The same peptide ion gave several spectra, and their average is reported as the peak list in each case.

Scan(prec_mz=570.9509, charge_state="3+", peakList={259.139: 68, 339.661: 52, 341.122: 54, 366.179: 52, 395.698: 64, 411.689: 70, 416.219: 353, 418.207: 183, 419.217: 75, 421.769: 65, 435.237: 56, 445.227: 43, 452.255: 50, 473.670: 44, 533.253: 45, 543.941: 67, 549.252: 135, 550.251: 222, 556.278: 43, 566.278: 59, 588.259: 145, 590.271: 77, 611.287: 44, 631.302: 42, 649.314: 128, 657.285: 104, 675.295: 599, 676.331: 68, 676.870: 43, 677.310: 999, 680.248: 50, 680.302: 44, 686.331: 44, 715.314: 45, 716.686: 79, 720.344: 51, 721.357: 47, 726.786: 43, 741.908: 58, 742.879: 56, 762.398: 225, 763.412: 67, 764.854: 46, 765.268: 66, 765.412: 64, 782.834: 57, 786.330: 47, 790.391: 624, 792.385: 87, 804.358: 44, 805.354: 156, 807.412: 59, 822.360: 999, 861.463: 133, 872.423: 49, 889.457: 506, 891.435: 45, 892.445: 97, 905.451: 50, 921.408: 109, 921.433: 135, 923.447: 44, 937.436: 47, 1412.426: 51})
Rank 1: RNFMQLVFSGDPSGR
ID confidence: secure
Modified residues: none | Stretches of unproven order: R1-F3, G10-D11, P12-R15
Peak assignments:
  416.219 y4
  588.259 y6
  675.295 y7
  822.360 y8
  411.689 y8(2+)
  921.433 y9
  418.207 b3
  549.252 b4
  677.310 b5
  790.391 b6
  395.698 b6(2+)
  889.457 b7
  445.227 b7(2+)
  657.285 y7-18
  804.358 y8-18
  872.423 b7-17
  649.314 a5
  762.398 a6
  861.463 a7
  419.217 b3 iso1
  763.412 a6 iso1

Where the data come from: The sample derives from Zea mays. Fragmentation: CID.